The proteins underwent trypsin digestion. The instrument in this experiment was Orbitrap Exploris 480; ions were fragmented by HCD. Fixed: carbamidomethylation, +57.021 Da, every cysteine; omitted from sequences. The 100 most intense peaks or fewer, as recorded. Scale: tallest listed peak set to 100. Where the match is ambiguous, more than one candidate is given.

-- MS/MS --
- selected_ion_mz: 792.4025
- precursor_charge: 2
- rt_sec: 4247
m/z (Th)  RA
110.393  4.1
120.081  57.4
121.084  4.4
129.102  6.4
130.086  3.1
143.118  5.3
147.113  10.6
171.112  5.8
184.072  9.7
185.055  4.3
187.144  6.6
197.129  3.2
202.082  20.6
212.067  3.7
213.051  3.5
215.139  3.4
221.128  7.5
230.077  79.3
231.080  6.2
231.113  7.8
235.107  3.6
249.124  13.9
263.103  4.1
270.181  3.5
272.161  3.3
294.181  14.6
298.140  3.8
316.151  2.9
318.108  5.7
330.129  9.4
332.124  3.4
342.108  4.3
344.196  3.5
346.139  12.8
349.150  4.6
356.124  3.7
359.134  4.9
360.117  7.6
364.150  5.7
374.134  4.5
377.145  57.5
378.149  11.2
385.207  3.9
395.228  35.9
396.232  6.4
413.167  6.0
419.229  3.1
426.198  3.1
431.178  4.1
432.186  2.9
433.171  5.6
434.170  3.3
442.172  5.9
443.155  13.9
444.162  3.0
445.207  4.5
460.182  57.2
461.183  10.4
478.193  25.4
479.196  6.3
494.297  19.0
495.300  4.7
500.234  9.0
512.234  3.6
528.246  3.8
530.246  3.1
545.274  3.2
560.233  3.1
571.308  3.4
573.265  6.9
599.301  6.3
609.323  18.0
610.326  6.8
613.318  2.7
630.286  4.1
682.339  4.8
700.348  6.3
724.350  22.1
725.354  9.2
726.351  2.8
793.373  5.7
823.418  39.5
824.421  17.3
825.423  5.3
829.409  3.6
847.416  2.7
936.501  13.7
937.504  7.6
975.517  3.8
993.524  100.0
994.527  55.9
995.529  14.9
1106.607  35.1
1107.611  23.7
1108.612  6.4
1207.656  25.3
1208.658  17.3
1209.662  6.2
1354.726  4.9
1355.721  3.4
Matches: {"NDFTIGIVDDVTFK": "99%"}
PTMs: none
Intensity explained: 87%
Bond coverage: 12 of 13
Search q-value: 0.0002
Residues the ladder does not order: N1-D2
Assigned peaks:
993.524 → y9
230.077 → b2
377.145 → b3
120.081 → imm. F
460.182 → b4-H2O
994.527 → y9 M+1
823.418 → y7
395.228 → y3
1106.607 → y10
478.193 → b4
1207.656 → y11
1107.611 → y10 M+1
724.350 → y6
202.082 → a2
494.297 → y4
609.323 → y5
824.421 → y7 M+1
1208.658 → y11 M+1
995.529 → y9 M+2
294.181 → y2
249.124 → int. FT
936.501 → y8
346.139 → int. DFT-H2O
378.149 → b3 M+1
147.113 → y1
461.183 → b4-H2O M+1
330.129 → int. VDD
725.354 → y6 M+1
231.113 → int. FT-H2O
937.504 → y8 M+1
360.117 → b3-NH3
221.128 → int. FT-CO
573.265 → b5-H2O
610.326 → y5 M+1
187.144 → int. TI-CO
129.102 → y1-H2O
396.232 → y3 M+1
1108.612 → y10 M+2
479.196 → b4 M+1
1209.662 → y11 M+2
231.080 → b2 M+1
171.112 → int. IG
364.150 → int. DFT
143.118 → int. IG-CO
825.423 → y7 M+2
359.134 → b3-H2O
1354.726 → y12
495.300 → y4 M+1
349.150 → a3
121.084 → imm. F M+1
630.286 → b6-H2O
263.103 → int. DF
431.178 → int. DDVT
385.207 → int. GIVD
298.140 → int. DVT-H2O
975.517 → y9-H2O
212.067 → b2-H2O
235.107 → int. DF-CO
213.051 → b2-NH3
270.181 → int. GIV
1355.721 → y12 M+1
215.139 → int. TI
272.161 → int. TIG
197.129 → int. TI-H2O
130.086 → y1-NH3
419.229 → int. FTIG
316.151 → int. DVT
726.351 → y6 M+2